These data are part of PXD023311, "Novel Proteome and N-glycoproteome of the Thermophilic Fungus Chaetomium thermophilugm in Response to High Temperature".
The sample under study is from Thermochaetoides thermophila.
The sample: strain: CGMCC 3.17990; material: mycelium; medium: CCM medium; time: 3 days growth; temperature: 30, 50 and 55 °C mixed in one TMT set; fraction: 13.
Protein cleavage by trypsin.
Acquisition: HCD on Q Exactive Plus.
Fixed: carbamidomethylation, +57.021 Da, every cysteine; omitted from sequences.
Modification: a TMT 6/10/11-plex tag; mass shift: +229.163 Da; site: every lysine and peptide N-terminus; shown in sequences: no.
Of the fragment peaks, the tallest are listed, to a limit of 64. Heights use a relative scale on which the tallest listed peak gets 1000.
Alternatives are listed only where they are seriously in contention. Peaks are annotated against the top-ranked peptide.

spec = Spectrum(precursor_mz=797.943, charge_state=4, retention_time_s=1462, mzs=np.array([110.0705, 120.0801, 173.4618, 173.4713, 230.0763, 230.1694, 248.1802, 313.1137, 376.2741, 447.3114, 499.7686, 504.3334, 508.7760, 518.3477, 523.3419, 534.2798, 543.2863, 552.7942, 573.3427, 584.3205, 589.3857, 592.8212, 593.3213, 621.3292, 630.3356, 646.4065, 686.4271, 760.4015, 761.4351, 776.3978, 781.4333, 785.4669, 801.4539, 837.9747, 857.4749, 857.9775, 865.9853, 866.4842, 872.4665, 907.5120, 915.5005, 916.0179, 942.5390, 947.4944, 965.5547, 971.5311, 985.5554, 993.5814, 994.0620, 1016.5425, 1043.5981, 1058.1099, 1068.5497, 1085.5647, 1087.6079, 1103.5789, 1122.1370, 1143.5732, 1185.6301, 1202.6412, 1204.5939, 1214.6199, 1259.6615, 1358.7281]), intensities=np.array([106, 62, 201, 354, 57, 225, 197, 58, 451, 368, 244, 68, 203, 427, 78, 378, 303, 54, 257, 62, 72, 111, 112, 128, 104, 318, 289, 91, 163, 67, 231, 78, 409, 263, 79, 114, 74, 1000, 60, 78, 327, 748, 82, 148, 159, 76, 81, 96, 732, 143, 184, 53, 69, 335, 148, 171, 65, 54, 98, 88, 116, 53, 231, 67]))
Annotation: 376.2741 = y1, 447.3114 = y2, 518.3477 = y3, 589.3857 = y4, 646.4065 = y5, 761.4351 = y6, 947.4944 = y8, 1204.5939 = y10, 781.4333 = y11(2+), 837.9747 = y12(2+), 866.4842 = y13(2+), 916.0179 = y14(2+), 965.5547 = y15(2+), 994.0620 = y16(2+), 1043.5981 = y17(2+), 573.3427 = b3, 686.4271 = b4, 801.4539 = b5, 915.5005 = b6, 1016.5425 = b7, 1103.5789 = b8, 1202.6412 = b9, 1259.6615 = b10, 1358.7281 = b11, 872.4665 = y7-H2O, 857.4749 = y13-H2O(2+), 857.9775 = y13-NH3(2+), 907.5120 = y14-NH3(2+), 985.5554 = y16-NH3(2+), 1085.5647 = b8-H2O, 1185.6301 = b9-NH3, 230.0763 = int. DN, 230.1694 = whole tag
Best candidate: ELTIDNTSVGVVGIKEQGEDGAAAK - very strong, 99%
Calculated mass: 3187.7545 Da
Explained intensity: 69%
Bonds covered: 20 of 24
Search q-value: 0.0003
Organism: Chaetomium thermophilum
Order not fixed by the main ion series: E1-T3, E16-Q17, G18-E19